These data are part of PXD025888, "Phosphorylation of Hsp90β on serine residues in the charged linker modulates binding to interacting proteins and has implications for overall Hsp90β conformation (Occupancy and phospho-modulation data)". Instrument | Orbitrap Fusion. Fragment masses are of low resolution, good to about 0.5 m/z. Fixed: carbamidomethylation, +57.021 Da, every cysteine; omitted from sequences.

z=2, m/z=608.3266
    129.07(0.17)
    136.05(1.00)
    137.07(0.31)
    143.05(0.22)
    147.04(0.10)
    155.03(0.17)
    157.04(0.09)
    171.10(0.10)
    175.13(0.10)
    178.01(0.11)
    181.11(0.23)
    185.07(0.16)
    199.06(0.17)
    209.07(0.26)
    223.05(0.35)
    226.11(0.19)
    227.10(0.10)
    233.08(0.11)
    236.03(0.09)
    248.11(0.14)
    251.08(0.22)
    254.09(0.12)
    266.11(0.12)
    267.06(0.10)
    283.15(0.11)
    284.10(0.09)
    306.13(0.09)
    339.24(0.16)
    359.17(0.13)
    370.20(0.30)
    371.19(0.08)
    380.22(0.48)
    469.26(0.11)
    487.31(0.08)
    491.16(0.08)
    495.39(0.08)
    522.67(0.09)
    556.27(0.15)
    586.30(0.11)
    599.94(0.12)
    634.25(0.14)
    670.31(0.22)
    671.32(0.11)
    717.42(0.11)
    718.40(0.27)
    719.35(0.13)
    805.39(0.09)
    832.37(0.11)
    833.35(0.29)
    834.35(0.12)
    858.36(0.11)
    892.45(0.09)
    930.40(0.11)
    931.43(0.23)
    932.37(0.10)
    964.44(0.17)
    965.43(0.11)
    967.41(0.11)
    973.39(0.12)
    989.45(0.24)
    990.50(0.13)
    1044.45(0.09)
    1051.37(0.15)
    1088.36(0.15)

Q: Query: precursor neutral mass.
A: First m/z − 1.00728, then × 2: 1214.639 Da.

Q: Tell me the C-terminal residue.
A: K = lysine.

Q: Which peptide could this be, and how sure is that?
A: EPPSSPLQPQK[Label:13C(6)15N(2)]
Est. probability: 0.99

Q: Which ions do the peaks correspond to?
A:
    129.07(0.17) [unassigned]
    136.05(1.00) [unassigned]
    137.07(0.31) [unassigned]
    143.05(0.22) [unassigned]
    147.04(0.10) [unassigned]
    155.03(0.17) [y1]
    157.04(0.09) [unassigned]
    171.10(0.10) [unassigned]
    175.13(0.10) [unassigned]
    178.01(0.11) [unassigned]
    181.11(0.23) [unassigned]
    185.07(0.16) [unassigned]
    199.06(0.17) [a2]
    209.07(0.26) [b2-H2O]
    223.05(0.35) [unassigned]
    226.11(0.19) [unassigned]
    227.10(0.10) [unassigned]
    233.08(0.11) [unassigned]
    236.03(0.09) [unassigned]
    248.11(0.14) [unassigned]
    251.08(0.22) [unassigned]
    254.09(0.12) [unassigned]
    266.11(0.12) [y2-NH3]
    267.06(0.10) [unassigned]
    283.15(0.11) [y2]
    284.10(0.09) [unassigned]
    306.13(0.09) [b3-H2O]
    339.24(0.16) [unassigned]
    359.17(0.13) [unassigned]
    370.20(0.30) [unassigned]
    371.19(0.08) [unassigned]
    380.22(0.48) [y3]
    469.26(0.11) [unassigned]
    487.31(0.08) [unassigned]
    491.16(0.08) [y4-NH3]
    495.39(0.08) [y9++]
    522.67(0.09) [unassigned]
    556.27(0.15) [unassigned]
    586.30(0.11) [unassigned]
    599.94(0.12) [unassigned]
    634.25(0.14) [unassigned]
    670.31(0.22) [unassigned]
    671.32(0.11) [unassigned]
    717.42(0.11) [unassigned]
    718.40(0.27) [y6]
    719.35(0.13) [y6 isotope]
    805.39(0.09) [y7]
    832.37(0.11) [unassigned]
    833.35(0.29) [unassigned]
    834.35(0.12) [unassigned]
    858.36(0.11) [unassigned]
    892.45(0.09) [y8]
    930.40(0.11) [unassigned]
    931.43(0.23) [unassigned]
    932.37(0.10) [unassigned]
    964.44(0.17) [unassigned]
    965.43(0.11) [unassigned]
    967.41(0.11) [unassigned]
    973.39(0.12) [unassigned]
    989.45(0.24) [y9]
    990.50(0.13) [y9 isotope]
    1044.45(0.09) [b10-NH3]
    1051.37(0.15) [unassigned]
    1088.36(0.15) [unassigned]

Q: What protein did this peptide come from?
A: La-related protein 4B (LARP4B, Q92615), residues 660 to 670.